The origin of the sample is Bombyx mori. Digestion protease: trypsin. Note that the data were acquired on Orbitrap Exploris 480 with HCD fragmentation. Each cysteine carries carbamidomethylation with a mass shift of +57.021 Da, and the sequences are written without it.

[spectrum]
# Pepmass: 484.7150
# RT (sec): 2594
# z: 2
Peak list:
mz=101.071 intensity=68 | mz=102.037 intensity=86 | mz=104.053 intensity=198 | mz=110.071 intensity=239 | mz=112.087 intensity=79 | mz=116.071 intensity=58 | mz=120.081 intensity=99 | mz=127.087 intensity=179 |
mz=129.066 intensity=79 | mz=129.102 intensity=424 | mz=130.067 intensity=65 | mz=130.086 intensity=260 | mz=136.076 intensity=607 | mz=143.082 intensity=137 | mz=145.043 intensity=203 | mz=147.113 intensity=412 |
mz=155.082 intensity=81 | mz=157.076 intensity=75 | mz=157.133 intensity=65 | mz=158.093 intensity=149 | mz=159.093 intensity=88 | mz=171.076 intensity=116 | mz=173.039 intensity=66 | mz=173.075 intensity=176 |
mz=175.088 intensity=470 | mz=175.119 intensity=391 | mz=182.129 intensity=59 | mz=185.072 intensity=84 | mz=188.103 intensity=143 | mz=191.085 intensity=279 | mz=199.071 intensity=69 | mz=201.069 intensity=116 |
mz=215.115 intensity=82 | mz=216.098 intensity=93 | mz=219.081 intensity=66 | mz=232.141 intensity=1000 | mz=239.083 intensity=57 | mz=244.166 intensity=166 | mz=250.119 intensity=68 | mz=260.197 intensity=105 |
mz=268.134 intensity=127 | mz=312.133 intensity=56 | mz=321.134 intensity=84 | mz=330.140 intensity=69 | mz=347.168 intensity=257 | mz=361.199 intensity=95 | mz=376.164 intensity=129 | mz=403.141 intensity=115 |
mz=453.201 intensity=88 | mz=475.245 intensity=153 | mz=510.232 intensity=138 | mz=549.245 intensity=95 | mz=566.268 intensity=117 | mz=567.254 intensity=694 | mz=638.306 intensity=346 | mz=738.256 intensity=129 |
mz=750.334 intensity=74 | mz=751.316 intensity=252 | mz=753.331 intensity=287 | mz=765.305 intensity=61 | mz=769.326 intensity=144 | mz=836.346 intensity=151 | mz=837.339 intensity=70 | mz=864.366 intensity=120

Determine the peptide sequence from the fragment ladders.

At charge 2+, a precursor m/z of 484.7150 gives a neutral mass of 967.415 Da.

y series, C-terminal end first, starting from the mass of water plus a proton (19.018):
y1 175.119: +156.101 = R
y2 361.199: +186.080 = W
y3 475.245: +114.046 = N
y4 638.306: +163.061 = Y
y5 753.331: +115.025 = D
The last y ion falls 215.09 short of MH+, which corresponds to a gap, perhaps N + T, or Q + S

Putting the steps together: {215.09}DYNWR. This is not a full sequence.

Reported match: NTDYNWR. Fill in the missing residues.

215.09 = NT (calculated 215.091)
Peptide mass: 967.415 Da (calculated).

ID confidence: 95%
Assignments:
y1	175.119
y2	361.199
y3	475.245
y4	638.306
y5	753.331
b2	216.098
y1-NH3	158.093
b2-NH3	199.071
a2	188.103
imm(R-NH3)	112.087
imm(Y)	136.076
imm(W)	159.093